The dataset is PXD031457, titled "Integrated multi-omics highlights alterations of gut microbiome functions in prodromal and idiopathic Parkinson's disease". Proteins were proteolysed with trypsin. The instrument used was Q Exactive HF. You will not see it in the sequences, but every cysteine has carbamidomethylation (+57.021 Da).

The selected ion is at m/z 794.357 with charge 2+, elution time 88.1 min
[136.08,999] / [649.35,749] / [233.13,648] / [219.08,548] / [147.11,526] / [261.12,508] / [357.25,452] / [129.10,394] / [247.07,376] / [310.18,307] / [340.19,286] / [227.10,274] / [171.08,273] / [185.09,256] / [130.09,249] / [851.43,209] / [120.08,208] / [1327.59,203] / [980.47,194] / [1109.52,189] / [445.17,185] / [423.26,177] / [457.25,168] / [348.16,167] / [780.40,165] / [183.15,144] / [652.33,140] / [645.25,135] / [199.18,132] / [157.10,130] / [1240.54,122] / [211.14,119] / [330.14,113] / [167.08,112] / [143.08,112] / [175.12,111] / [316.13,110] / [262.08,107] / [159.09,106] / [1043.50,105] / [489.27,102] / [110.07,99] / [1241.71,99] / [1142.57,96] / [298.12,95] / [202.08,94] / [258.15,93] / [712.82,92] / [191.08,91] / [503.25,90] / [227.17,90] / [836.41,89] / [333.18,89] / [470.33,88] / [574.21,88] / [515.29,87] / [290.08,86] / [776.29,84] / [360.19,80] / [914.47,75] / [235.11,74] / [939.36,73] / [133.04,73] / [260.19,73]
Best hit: YPSMEEAMPEIYK [tentative] / YPSMEEAMPELYK [tentative]
The sequence fits with Ile and with Leu.
Neutral mass: 1586.699 Da
Interpreted peaks under the best match: 147.11 (y1), 310.18 (y2), 423.26 (y3), 649.35 (y5), 780.40 (y6), 851.43 (y7), 980.47 (y8), 1109.52 (y9), 1327.59 (y11), 712.82 (y12^2), 261.12 (b2), 348.16 (b3), 939.36 (b8), 129.10 (y1-H2O), 130.09 (y1-NH3), 330.14 (b3-H2O), 233.13 (a2), 157.10 (internal PS-CO), 167.08 (internal PS-H2O), 185.09 (internal PS), 191.08 (internal SM-CO), 219.08 (internal SM), 227.10 (internal PE), 298.12 (internal PSM-H2O), 316.13 (internal PSM), 340.19 (internal PEI), 445.17 (internal PSME), 503.25 (internal PEIY), 645.25 (internal PSMEEA), 136.08 (Imm-Y)